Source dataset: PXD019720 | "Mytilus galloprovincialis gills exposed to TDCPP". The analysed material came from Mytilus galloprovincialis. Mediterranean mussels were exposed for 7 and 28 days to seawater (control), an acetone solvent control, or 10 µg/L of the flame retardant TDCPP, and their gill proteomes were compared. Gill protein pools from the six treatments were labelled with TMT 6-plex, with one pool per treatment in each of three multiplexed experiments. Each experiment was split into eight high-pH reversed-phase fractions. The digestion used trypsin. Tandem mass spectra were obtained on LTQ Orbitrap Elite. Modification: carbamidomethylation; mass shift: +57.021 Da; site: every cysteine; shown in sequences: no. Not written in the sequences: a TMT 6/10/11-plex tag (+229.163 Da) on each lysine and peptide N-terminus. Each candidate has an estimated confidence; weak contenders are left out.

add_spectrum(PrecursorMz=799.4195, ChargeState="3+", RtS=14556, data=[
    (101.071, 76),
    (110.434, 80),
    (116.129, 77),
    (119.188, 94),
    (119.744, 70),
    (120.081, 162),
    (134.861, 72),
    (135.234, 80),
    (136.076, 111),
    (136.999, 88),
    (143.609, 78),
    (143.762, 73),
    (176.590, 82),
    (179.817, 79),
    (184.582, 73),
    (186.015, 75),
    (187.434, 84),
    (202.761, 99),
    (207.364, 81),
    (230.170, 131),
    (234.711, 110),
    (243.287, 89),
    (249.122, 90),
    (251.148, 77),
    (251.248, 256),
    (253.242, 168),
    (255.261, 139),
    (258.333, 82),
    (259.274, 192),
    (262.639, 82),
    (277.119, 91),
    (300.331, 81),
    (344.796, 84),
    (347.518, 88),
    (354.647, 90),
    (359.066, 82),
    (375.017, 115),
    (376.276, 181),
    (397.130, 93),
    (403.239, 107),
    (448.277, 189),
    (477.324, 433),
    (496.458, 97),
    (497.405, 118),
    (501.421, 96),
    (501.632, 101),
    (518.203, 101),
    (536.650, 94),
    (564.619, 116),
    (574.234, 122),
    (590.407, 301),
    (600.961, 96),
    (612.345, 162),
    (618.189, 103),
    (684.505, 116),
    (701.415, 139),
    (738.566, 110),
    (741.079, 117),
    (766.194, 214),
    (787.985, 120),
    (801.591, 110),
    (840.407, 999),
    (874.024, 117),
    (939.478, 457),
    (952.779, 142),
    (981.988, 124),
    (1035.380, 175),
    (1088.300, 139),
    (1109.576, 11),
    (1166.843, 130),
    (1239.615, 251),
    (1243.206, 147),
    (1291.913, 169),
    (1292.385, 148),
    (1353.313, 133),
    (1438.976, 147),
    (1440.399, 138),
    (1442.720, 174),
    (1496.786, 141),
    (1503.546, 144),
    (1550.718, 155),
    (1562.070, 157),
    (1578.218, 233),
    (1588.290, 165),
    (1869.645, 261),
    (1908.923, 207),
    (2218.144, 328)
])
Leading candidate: AFYNDVLGEFEEYITK (confidence 0.90)
Chemical formula: C107[13C]8H168N20[15N]2O33; Error: +0.6 ppm; Share of listed intensity explained: 24%; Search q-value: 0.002; Precursor neutral mass: 2395.237 Da; Residues whose order the peaks leave open: A1-F2, Y3-D5, L7-G8, E9-Y13
What each peak is:
mz,ion
376.276,y1
477.324,y2
590.407,y3
448.277,b2
840.407,b5
939.478,b6
1109.576,b8
120.081,imm(F)
136.076,imm(Y)
230.170,cleaved tag